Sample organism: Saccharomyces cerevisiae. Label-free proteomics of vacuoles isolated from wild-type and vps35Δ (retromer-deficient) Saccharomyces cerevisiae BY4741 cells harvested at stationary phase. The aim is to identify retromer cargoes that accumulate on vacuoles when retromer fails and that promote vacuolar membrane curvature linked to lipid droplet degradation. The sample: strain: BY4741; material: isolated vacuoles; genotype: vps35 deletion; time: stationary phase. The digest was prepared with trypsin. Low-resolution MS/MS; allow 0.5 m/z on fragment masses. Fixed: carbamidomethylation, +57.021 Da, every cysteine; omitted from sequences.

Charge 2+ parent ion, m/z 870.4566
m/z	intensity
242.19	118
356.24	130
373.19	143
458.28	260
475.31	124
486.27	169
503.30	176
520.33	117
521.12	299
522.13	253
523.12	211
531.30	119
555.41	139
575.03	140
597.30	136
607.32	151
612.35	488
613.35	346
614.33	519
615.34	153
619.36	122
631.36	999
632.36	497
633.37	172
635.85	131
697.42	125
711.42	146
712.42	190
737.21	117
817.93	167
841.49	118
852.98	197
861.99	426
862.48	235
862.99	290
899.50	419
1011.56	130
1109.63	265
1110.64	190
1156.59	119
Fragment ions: 373.19 -> b3-NH3; 475.31 -> a4; 486.27 -> b4-NH3; 503.30 -> b4; 555.41 -> y10 2+; 597.30 -> y5-NH3; 614.33 -> y5; 615.34 -> y5 M+1; 619.36 -> y11 2+; 631.36 -> b5; 632.36 -> b5 M+1; 711.42 -> y6 or b6-NH3; 841.49 -> b7; 899.50 -> y8; 1011.56 -> b9-H2O; 1109.63 -> y10; 1110.64 -> y10 M+1
Possible sequences:
1) QFNLQPISTPENVPR, probability 0.90
Formula: C77H122N22O24
Calculated mass: 1738.9002 Da
Matched intensity: 48%
Backbone bonds with an ion: 4 of 14
From protein: Structural maintenance of chromosomes protein 4 (SMC4, Q12267)
Species: Saccharomyces cerevisiae
Observed mass: 1738.899 Da
Order not fixed by the main ion series: Q1-L4, P6-I7, S8-P10, E11-R15